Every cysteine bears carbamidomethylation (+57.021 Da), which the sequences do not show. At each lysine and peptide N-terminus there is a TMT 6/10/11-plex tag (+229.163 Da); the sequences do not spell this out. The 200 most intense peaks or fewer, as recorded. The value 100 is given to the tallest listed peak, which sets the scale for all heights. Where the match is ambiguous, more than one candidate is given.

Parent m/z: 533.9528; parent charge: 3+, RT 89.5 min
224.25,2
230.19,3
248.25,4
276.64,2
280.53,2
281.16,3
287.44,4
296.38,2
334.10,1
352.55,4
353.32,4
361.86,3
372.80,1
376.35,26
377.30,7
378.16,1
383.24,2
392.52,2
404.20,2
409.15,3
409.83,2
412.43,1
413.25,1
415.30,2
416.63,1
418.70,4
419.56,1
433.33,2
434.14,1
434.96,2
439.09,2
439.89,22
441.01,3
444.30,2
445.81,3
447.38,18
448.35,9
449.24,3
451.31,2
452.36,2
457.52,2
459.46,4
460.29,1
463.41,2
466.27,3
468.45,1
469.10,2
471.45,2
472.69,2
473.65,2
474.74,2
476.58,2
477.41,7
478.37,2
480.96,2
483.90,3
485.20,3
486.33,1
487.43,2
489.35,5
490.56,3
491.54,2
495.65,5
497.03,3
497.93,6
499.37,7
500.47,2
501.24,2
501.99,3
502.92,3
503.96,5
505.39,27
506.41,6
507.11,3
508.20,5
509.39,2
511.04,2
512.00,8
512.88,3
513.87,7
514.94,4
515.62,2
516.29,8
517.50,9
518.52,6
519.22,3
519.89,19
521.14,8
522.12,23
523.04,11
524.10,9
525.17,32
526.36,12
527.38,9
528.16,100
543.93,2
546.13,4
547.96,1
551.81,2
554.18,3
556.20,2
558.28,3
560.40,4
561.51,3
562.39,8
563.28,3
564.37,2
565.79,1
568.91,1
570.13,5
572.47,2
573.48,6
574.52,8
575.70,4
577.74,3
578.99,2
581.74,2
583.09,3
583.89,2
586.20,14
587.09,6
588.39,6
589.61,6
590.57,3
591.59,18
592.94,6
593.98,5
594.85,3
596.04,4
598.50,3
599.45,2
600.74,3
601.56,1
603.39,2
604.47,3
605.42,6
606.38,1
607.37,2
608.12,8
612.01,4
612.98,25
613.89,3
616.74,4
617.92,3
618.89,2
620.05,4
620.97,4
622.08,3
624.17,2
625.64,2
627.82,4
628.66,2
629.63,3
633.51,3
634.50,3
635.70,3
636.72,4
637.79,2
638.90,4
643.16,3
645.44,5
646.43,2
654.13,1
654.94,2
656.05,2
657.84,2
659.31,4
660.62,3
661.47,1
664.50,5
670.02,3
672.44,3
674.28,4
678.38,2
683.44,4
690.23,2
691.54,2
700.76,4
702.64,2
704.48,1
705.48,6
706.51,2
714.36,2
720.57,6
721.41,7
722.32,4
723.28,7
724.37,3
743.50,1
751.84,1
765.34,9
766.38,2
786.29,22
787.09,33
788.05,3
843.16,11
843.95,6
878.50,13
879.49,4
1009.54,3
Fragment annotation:
y1+ +K: 376.35
y2+ +T: 477.41
y3+ +N: 591.59
b4+: 765.34
b5+ +L: 878.50
b5++: 439.89
b6+ +M: 1009.54
b6++: 505.39
b8++ +NT: 612.98
precursor-H2O+++: 528.16
y1+ isotope: 377.30
y2+ isotope: 478.37
b4+ isotope: 766.38
b5+ isotope: 879.49
Rank 1: DYQELMNTK
Assignment confidence: 90%
Other candidates: none found
Molecular formula: C64[13C]8H116N14[15N]2O22S
Calculated mass: 1598.8380 Da
Explained intensity: 26%

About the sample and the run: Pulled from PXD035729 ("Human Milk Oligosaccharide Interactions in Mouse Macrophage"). Organism(s): Mus musculus. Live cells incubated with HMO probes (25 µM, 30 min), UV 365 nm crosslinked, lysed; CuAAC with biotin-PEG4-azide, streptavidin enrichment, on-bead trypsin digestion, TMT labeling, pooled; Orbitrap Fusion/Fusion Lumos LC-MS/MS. Enzyme: trypsin. Fragmentation mode: CID. Fragment masses are of low resolution, good to about 0.5 m/z.